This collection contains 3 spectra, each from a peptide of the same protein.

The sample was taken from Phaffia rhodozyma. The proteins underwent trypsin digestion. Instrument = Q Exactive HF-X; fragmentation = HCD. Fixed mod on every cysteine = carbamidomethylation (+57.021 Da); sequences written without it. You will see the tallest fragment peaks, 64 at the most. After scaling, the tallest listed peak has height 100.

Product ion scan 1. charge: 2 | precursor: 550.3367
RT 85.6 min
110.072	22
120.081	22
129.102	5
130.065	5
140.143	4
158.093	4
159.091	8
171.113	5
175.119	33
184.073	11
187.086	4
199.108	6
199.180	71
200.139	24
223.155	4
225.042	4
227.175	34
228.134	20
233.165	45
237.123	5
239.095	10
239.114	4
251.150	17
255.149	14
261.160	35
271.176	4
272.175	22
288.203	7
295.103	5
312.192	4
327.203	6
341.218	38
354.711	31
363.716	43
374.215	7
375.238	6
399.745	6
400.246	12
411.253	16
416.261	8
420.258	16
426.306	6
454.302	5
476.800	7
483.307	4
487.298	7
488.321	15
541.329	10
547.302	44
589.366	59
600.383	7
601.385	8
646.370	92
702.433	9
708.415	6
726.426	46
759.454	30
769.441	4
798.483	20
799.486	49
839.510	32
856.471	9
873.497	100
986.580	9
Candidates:
1) LLNIVMQLR [firm]
Peak labels: 158.093 (y1-NH3); 175.119 (y1); 199.180 (a2); 200.139 (internal LN-CO); 227.175 (b2); 228.134 (internal LN); 271.176 (y2-NH3); 288.203 (y2); 327.203 (internal NIV); 341.218 (b3); 416.261 (y3); 426.306 (a4); 454.302 (b4); 541.329 (prec-H2O++); 547.302 (y4); 646.370 (y5); 759.454 (y6); 856.471 (y7-NH3); 873.497 (y7); 986.580 (y8)

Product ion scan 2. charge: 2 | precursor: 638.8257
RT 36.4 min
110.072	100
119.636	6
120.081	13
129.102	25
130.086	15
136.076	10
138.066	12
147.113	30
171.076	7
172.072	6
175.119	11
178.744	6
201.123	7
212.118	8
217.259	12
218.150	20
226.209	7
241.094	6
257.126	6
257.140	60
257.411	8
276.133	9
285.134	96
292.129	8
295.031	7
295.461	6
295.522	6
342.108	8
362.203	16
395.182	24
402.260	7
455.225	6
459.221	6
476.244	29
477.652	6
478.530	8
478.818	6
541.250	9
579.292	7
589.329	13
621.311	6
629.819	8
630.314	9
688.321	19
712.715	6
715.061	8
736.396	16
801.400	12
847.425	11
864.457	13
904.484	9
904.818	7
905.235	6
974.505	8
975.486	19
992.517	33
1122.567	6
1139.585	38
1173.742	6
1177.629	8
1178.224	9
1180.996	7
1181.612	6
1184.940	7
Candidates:
1) HFQQFINGSAK [firm]
Peak labels: 110.072 (imm H); 120.081 (imm F); 129.102 (y1-H2O); 130.086 (y1-NH3); 147.113 (y1); 172.072 (internal NG); 201.123 (y2-NH3); 218.150 (y2); 257.126 (internal QQ); 257.140 (a2); 276.133 (internal FQ); 285.134 (b2); 362.203 (y4); 395.182 (b3-H2O); 459.221 (y5-NH3); 476.244 (y5); 541.250 (b4); 589.329 (y6); 629.819 (prec-H2O++); 630.314 (prec-NH3++); 688.321 (b5); 736.396 (y7); 801.400 (b6); 847.425 (y8-NH3); 864.457 (y8); 974.505 (y9-H2O); 975.486 (y9-NH3); 992.517 (y9); 1122.567 (y10-NH3); 1139.585 (y10)

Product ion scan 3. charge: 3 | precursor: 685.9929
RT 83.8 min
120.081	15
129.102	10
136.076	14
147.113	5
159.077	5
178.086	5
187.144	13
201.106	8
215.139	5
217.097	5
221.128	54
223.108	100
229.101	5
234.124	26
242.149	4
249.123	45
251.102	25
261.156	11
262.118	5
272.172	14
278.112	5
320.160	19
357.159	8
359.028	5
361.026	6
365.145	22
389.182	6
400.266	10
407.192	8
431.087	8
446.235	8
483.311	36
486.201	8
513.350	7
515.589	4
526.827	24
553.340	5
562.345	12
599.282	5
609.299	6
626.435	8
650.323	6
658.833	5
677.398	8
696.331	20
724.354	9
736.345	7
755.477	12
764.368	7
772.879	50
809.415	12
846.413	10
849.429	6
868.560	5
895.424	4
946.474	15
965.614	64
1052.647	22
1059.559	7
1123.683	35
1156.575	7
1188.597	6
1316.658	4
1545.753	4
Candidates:
1) SYNFPMQELHLSYGQNK [firm]
Peak labels: 120.081 (imm F); 129.102 (y1-H2O); 136.076 (imm Y); 147.113 (y1); 223.108 (a2); 251.102 (b2); 261.156 (y2); 357.159 (internal PMQ); 365.145 (b3); 446.235 (y4); 486.201 (internal PMQE); 599.282 (internal PMQEL); 609.299 (y5); 650.323 (y11-NH3++); 658.833 (y11++); 696.331 (y6); 724.354 (y12++); 736.345 (internal PMQELH); 764.368 (y13-NH3++); 772.879 (y13++); 809.415 (y7); 846.413 (y14++); 946.474 (y8); 1059.559 (y9); 1188.597 (y10); 1316.658 (y11)

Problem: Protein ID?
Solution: Chromatin remodelling complex atpase chain (A0A0F7SQW8).

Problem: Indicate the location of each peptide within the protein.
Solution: LLNIVMQLR (467-475), HFQQFINGSAK (876-886), SYNFPMQELHLSYGQNK (954-970).

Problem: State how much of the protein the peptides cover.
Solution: 37 of its 1110 residues (3%).